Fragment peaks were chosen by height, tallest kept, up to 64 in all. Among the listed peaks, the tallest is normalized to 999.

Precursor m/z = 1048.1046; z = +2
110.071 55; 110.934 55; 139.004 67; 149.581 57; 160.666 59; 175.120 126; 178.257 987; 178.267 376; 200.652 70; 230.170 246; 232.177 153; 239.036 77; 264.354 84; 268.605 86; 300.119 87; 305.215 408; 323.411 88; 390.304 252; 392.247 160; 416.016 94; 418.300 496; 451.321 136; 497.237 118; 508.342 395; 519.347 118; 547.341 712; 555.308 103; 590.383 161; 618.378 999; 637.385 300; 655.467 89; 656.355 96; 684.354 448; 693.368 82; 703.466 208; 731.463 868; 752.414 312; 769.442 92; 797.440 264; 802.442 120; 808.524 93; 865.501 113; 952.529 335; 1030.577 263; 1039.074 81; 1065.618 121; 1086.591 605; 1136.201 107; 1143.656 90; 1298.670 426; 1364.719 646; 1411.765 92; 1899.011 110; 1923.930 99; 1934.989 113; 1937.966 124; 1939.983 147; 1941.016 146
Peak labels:
* 451.321 = y1
* 508.342 = y2
* 637.385 = y3
* 752.414 = y4
* 865.501 = y5
* 952.529 = y6
* 1065.618 = y7
* 1364.719 = y10
* 418.300 = b1
* 547.341 = b2
* 618.378 = b3
* 731.463 = b4
* 1030.577 = b7
* 1143.656 = b8
* 390.304 = a1
* 519.347 = a2
* 590.383 = a3
* 703.466 = a4
* 300.119 = internal PSD
* 305.215 = tag ion
Top candidate: [TMTpro]-IEALPSDISIDEGK[TMTpro] (confidence 0.90)
Mods: a TMTpro tag on the N-terminus and a TMTpro tag on K14
Formula: C80[13C]14H157N17[15N]4O31
Mass error: +11.5 ppm
Explained intensity: 52%
Cleavages seen: 11 of 13
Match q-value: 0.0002
Measured neutral mass: 2094.195 Da

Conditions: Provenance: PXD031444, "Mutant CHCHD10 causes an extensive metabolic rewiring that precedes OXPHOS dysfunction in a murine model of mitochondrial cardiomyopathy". Material from Mus musculus was analysed. Sample conditions: material: heart. The digestion used trypsin. MS instrument: Orbitrap Fusion Lumos | fragmentation: HCD.